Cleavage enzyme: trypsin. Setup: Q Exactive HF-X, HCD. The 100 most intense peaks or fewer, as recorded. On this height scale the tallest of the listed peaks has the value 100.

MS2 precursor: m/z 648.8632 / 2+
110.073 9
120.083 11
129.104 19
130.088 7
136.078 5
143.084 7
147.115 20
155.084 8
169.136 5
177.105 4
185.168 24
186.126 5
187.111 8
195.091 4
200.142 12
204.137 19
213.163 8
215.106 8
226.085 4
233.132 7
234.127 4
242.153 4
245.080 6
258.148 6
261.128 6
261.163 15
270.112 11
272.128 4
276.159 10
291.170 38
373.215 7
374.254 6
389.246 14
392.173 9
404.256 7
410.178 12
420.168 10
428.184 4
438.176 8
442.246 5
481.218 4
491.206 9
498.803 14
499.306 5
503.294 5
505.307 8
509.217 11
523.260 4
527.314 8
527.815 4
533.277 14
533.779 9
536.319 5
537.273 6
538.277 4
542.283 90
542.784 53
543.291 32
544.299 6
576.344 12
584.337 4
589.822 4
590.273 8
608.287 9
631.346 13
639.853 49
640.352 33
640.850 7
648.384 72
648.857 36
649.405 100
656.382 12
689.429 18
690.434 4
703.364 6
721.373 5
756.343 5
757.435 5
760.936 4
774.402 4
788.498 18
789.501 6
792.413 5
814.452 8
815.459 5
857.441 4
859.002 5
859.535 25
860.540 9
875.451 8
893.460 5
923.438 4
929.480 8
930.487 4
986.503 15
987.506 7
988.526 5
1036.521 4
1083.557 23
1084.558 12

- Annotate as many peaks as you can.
  imm(H) 110.073, y1-H2O 129.104, y1-NH3 130.088, y1 147.115, y2-H2O 186.126, y2-NH3 187.111, y2 204.137, b2-H2O 226.085, int ISG 258.148, y3 291.170, int ATIS 373.215, y4 404.256, b4-H2O 420.168, b4 438.176, b5-H2O 491.206, y10^2 498.803, y10^2 iso1 499.306, y5 505.307, b5 509.217, y11^2 527.314, y11^2 iso1 527.815, y6 576.344, y12^2 584.337, b6-H2O 590.273, b6 608.287, prec-H2O^2 639.853, prec-H2O^2 iso1 640.352, prec-H2O^2 iso2 640.850, prec^2 648.857, y7 689.429, y7 iso1 690.434, b7-H2O 703.364, b7 721.373, b8-H2O 774.402, y8 788.498, y8 iso1 789.501, b8 792.413, y9 859.535, y9 iso1 860.540, b9-H2O 875.451, b9 893.460

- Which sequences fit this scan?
  ENGHAVLATISGK
Match confidence: 0.90

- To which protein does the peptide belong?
  Translation initiation factor IF-1 (infA, A0A1D2KUH5, Brochothrix thermosphacta), residues 27 to 39.